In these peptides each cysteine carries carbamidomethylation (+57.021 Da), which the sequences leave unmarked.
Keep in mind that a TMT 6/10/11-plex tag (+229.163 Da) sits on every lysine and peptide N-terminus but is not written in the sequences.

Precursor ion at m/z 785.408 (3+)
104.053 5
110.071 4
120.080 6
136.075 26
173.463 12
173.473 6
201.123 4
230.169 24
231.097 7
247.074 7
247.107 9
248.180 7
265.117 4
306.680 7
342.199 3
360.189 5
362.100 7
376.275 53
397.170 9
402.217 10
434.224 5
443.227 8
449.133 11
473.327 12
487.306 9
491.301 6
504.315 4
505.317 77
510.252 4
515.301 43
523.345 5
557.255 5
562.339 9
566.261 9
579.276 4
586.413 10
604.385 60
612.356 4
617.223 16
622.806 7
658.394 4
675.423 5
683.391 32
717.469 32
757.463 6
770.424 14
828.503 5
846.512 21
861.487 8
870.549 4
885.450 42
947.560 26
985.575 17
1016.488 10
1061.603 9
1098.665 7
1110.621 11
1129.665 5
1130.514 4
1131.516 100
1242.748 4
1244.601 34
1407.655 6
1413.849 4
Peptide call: GDLPASDMDLYTELVEK
Reliability: 99%
Modifications: only the fixed ones
Molecular formula: C98[13C]8H170N20[15N]2O35S
Calculated monoisotopic mass: 2353.2129 Da
Matched intensity: 76%
Backbone bonds with an ion: 15 of 16
Protein's organism: Chaetomium thermophilum
Fragment ions: 104.05 -> imm M, 136.08 -> imm Y, 230.17 -> whole tag, 231.10 -> int. TE, 247.07 -> int. DM, 247.11 -> int. YT-H2O, 265.12 -> int. YT, 342.20 -> int. ELV, 362.10 -> int. DMD, 376.28 -> y1, 402.22 -> b2, 449.13 -> int. SDMD, 487.31 -> a3, 505.32 -> y2, 515.30 -> b3, 604.39 -> y3, 612.36 -> b4, 617.22 -> int. PASDMD, 683.39 -> b5, 717.47 -> y4, 770.42 -> b6, 828.50 -> y5-H2O, 846.51 -> y5, 885.45 -> b7, 947.56 -> y6, 1016.49 -> b8, 1110.62 -> y7, 1131.52 -> b9, 1244.60 -> b10, 1407.66 -> b11

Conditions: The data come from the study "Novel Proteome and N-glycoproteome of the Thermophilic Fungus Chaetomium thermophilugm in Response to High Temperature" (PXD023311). This sample is of Thermochaetoides thermophila origin. Sample conditions: strain: CGMCC 3.17990; material: mycelium; medium: CCM medium; time: 3 days growth; temperature: 30, 50 and 55 °C mixed in one TMT set; fraction: 8. enzyme=trypsin. MS2 spectra: HCD, acquired on Q Exactive Plus.